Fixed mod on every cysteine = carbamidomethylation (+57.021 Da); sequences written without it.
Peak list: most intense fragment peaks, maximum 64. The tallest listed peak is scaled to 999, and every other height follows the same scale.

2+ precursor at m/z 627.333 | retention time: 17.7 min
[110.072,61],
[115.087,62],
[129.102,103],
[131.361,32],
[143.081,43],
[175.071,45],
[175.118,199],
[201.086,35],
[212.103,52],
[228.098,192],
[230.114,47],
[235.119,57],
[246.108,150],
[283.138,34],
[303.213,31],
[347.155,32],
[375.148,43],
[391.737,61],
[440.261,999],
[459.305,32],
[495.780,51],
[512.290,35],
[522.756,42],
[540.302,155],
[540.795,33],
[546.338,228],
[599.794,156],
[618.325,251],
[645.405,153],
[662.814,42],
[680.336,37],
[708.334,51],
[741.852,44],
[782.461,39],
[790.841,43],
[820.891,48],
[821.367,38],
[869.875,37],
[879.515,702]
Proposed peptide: SSAEPHVSGVKR, near certain
PTMs: none
Formula: C52H88N18O18
Monoisotopic mass: 1252.6524 Da
Matched intensity: 80%
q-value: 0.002
Protein match: Transcription intermediary factor 1-beta (TRIM28, Q13263)
Protein positions: 459-470
Species: Homo sapiens
Observed mass: 1252.651 Da
Cleavage: one end was not made by the enzyme
Order not fixed by the main ion series: G9-V10
Peak annotations:
* 175.118 = y(1)+
* 303.213 = y(2)+
* 459.305 = y(4)+
* 546.338 = y(5)+
* 645.405 = y(6)+
* 782.461 = y(7)+
* 391.737 = y(7)++
* 879.515 = y(8)+
* 440.261 = y(8)++
* 540.302 = y(10)++
* 175.071 = b(2)+
* 246.108 = b(3)+
* 375.148 = b(4)+
* 708.334 = b(7)+
* 495.780 = y(9)-H2O++
* 228.098 = b(3)-H2O+
* 347.155 = a(4)+
* 680.336 = a(7)+
* 618.325 = precursor-H2O++
* 201.086 = int AE
* 235.119 = int PH
* 110.072 = imm. H

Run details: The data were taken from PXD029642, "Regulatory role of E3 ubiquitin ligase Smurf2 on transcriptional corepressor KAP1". The material is from Homo sapiens. Sample conditions: strain: HEK293T; material: cells; genotype: FLAG-KAP1 overexpression. Proteins were proteolysed with trypsin. The peptide ions were fragmented by HCD; the mass spectrometer was Q Exactive.